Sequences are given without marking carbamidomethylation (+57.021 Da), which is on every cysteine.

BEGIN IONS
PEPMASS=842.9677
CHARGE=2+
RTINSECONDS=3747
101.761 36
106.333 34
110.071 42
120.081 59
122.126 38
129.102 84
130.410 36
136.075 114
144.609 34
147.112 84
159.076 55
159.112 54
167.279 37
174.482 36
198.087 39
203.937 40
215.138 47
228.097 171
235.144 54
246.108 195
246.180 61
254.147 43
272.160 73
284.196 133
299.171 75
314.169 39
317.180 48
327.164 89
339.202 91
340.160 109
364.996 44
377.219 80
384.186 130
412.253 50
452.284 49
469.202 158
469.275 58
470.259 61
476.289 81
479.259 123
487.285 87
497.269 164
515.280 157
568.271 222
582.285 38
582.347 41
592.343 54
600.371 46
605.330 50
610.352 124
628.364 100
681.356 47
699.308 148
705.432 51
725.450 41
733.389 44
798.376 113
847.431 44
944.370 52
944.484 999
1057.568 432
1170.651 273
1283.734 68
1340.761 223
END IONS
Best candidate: TGSVGLLLPNQEVMVK 99%
Error: -1.2 ppm; Matched intensity: 71%; Bonds covered: 14 of 15; Observed mass: 1683.921 Da
Annotated peaks:
129.10,y1-H2O
147.11,y1
159.08,b2
228.10,b3-H2O
246.11,b3
246.18,y2
284.20,int(GLL)
327.16,b4-H2O
340.16,int(PNQ)
377.22,y3
384.19,b5-H2O
469.20,int(PNQE)
476.29,y4
487.29,a6
497.27,b6-H2O
515.28,b6
568.27,int(PNQEV)
600.37,a7
605.33,y5
610.35,b7-H2O
628.36,b7
699.31,int(PNQEVM)
733.39,y6
847.43,y7
944.48,y8
1057.57,y9
1170.65,y10
1283.73,y11
1340.76,y12

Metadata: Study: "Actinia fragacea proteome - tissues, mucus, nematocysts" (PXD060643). Source organism: Actinia fragacea. Sample details: material: nematocysts; extract: SDT buffer protein extract, trypsin digest. The peptides come from proteins digested with trypsin. Run on Q Exactive HF.